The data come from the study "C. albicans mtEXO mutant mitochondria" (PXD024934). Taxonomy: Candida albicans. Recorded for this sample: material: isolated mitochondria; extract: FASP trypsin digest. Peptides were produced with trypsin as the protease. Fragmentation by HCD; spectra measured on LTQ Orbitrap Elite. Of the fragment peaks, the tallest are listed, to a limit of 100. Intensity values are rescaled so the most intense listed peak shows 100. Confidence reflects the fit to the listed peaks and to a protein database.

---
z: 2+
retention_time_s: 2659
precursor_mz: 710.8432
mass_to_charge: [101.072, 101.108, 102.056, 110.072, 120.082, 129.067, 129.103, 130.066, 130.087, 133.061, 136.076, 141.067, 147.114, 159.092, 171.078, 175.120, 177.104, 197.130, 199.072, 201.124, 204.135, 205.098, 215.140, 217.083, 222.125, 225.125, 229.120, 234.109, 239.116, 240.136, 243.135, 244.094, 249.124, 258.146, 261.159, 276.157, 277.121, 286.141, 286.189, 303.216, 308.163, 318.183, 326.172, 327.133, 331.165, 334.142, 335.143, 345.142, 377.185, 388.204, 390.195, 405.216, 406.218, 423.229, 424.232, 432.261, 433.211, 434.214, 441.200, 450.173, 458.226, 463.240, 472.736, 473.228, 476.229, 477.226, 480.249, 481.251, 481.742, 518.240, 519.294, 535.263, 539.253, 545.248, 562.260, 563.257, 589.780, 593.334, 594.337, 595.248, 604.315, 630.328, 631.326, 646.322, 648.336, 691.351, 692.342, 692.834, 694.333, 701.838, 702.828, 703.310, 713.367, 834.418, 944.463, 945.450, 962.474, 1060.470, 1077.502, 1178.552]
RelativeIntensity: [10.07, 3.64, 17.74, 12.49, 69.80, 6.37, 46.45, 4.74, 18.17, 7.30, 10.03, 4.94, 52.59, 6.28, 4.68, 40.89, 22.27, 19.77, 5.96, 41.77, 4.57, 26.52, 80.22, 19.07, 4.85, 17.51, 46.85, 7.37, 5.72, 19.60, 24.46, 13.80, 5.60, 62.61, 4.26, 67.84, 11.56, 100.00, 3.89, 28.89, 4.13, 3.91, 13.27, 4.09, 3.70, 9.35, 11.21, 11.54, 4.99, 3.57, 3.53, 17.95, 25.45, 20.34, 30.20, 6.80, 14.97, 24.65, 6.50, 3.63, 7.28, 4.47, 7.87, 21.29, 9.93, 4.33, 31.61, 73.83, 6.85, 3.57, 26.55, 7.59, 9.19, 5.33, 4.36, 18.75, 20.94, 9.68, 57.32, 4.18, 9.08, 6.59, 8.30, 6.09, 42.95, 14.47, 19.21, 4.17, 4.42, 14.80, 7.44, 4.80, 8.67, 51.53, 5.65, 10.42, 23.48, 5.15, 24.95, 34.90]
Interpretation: ELTDQWESEKR
Assignment confidence: near certain, 99%
PTMs: none
Chemical formula: C60H93N17O23
Calculated mass: 1419.6630 Da
Precursor mass error: +6.2 ppm
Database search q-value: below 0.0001
Protein's organism: Candida albicans
Order taken from the database: none
Explained peaks: a2 (215.140) | y6 (834.418) | y5 (648.336) | y1 (175.120) | y9 (1178.552) | y2 (303.216) | y4 (519.294) | y8 (1077.502) | b2 (243.135) | y7 (962.474) | y7-17^2 (473.228) | y9^2 (589.780) | a1 (102.056) | b2-18 (225.125) | precursor-18^2 (701.838) | b3-18 (326.172) | TDQ internal (345.142) | y7-17 (945.450) | immonium Q (101.072) | y8^2 (539.253) | y7-18^2 (472.736) | LTDQ internal (458.226) | y7^2 (481.742) | y3 (432.261) | y5-18 (630.328) | b4-18 (441.200) | immonium W (159.092) | y10^2 (646.322) | y7-18 (944.463) | y8-17 (1060.470) | TDQ-18 internal (327.133) | y2-17 (286.189) | immonium K (101.108)